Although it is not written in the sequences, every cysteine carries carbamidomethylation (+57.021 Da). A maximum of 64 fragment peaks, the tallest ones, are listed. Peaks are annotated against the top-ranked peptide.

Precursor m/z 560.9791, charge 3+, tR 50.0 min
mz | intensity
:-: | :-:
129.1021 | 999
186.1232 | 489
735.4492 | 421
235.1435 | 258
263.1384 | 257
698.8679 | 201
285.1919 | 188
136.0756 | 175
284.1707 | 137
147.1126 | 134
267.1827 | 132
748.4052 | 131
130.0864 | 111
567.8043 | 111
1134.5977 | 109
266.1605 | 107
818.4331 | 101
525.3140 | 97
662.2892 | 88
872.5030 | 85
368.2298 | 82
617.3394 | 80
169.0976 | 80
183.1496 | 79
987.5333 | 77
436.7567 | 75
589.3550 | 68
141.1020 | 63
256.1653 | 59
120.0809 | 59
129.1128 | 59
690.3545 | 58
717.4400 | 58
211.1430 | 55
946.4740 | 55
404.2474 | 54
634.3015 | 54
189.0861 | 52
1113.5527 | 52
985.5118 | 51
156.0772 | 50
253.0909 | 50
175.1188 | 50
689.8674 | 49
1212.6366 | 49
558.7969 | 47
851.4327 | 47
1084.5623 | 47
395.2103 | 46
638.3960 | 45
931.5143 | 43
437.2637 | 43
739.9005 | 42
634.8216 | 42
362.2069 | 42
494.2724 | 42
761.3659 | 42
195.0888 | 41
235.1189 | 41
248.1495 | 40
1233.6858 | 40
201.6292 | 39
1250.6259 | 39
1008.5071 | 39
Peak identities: 147.11 = y1, 284.17 = y2, 525.31 = y4, 638.40 = y5, 735.45 = y6, 368.23 = y6^2, 872.50 = y7, 436.76 = y7^2, 987.53 = y8, 494.27 = y8^2, 1134.60 = y9, 567.80 = y9^2, 617.34 = y10^2, 698.87 = y11^2, 748.41 = y12^2, 186.12 = b2, 285.19 = b3, 946.47 = b8, 129.10 = y1-H2O, 130.09 = y1-NH3, 266.16 = y2-H2O, 558.80 = y9-H2O^2, 689.87 = y11-H2O^2, 690.35 = y11-NH3^2, 169.10 = b2-NH3, 267.18 = b3-H2O, 183.15 = int(PL-CO), 211.14 = int(PL), 235.12 = int(HP), 235.14 = int(VY-CO), 253.09 = int(DH), 263.14 = int(VY), 362.21 = int(VYV), 120.08 = imm(F), 136.08 = imm(Y)
Proposed sequence: GKVYVFDHPLIQHK (0.99)
Formula: C80H121N21O19 | Theoretical neutral mass: 1679.9148 Da | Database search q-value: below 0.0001 | Protein's organism: Bacillus atrophaeus | Measured neutral mass: 1679.915 Da

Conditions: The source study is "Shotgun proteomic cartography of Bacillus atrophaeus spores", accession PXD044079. This one is from Bacillus atrophaeus ATCC 9372. Experimental condition: strain: ATCC 9372; material: spores; extract: SDS-PAGE single band, trypsin digest. enzyme=trypsin. Run on Q Exactive HF.